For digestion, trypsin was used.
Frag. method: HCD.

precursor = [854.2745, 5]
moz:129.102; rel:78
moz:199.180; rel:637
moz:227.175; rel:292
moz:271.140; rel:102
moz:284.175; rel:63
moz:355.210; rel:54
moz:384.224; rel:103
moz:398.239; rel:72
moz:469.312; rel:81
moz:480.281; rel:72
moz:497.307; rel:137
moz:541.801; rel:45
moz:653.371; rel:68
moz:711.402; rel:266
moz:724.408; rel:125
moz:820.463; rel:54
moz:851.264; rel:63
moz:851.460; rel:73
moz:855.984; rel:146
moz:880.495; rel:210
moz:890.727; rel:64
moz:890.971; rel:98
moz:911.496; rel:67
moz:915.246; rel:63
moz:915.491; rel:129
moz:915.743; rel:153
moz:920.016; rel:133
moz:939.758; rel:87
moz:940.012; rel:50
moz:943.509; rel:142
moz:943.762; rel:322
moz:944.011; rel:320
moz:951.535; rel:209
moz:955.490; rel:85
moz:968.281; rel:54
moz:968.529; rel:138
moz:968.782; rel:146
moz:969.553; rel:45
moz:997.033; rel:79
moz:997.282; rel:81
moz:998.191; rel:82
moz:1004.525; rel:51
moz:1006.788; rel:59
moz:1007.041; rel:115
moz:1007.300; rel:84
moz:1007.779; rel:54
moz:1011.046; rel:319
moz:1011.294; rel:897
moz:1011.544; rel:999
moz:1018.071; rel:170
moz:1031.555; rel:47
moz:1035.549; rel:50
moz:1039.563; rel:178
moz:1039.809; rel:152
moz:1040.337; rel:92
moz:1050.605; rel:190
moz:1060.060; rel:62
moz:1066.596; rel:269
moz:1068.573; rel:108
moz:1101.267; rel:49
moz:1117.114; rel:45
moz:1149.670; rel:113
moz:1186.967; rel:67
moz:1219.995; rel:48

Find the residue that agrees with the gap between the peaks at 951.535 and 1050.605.
Gap 99.070: valine (V), residue mass 99.068.

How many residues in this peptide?
40 residues long.

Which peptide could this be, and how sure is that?
LLGNVLVC[Carbamidomethyl]VLAHHFGKEFTPPVQAAYQKVVAGVANALAHK
Probability: 99%

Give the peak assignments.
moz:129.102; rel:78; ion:y1-H2O
moz:199.180; rel:637; ion:a2
moz:227.175; rel:292; ion:b2
moz:271.140; rel:102; ion:GNV internal
moz:284.175; rel:63; ion:y2
moz:355.210; rel:54; ion:y3
moz:384.224; rel:103; ion:LGNV internal
moz:398.239; rel:72; ion:b4
moz:469.312; rel:81; ion:a5
moz:480.281; rel:72; ion:b5-NH3
moz:497.307; rel:137; ion:b5
moz:541.801; rel:45; ion:?
moz:653.371; rel:68; ion:y6
moz:711.402; rel:266; ion:y21+++
moz:724.408; rel:125; ion:y7
moz:820.463; rel:54; ion:y16++
moz:851.264; rel:63; ion:?
moz:851.460; rel:73; ion:?
moz:855.984; rel:146; ion:y17++
moz:880.495; rel:210; ion:y9
moz:890.727; rel:64; ion:?
moz:890.971; rel:98; ion:?
moz:911.496; rel:67; ion:y18-NH3++
moz:915.246; rel:63; ion:?
moz:915.491; rel:129; ion:?
moz:915.743; rel:153; ion:?
moz:920.016; rel:133; ion:y18++
moz:939.758; rel:87; ion:?
moz:940.012; rel:50; ion:?
moz:943.509; rel:142; ion:?
moz:943.762; rel:322; ion:?
moz:944.011; rel:320; ion:?
moz:951.535; rel:209; ion:y10
moz:955.490; rel:85; ion:?
moz:968.281; rel:54; ion:?
moz:968.529; rel:138; ion:?
moz:968.782; rel:146; ion:?
moz:969.553; rel:45; ion:y19++
moz:997.033; rel:79; ion:?
moz:997.282; rel:81; ion:?
moz:998.191; rel:82; ion:?
moz:1004.525; rel:51; ion:?
moz:1006.788; rel:59; ion:?
moz:1007.041; rel:115; ion:?
moz:1007.300; rel:84; ion:?
moz:1007.779; rel:54; ion:?
moz:1011.046; rel:319; ion:?
moz:1011.294; rel:897; ion:?
moz:1011.544; rel:999; ion:?
moz:1018.071; rel:170; ion:?
moz:1031.555; rel:47; ion:?
moz:1035.549; rel:50; ion:?
moz:1039.563; rel:178; ion:?
moz:1039.809; rel:152; ion:?
moz:1040.337; rel:92; ion:?
moz:1050.605; rel:190; ion:y11
moz:1060.060; rel:62; ion:b19-NH3++
moz:1066.596; rel:269; ion:y21++
moz:1068.573; rel:108; ion:b19++
moz:1101.267; rel:49; ion:?
moz:1117.114; rel:45; ion:b20++
moz:1149.670; rel:113; ion:y12
moz:1186.967; rel:67; ion:y33+++
moz:1219.995; rel:48; ion:y34+++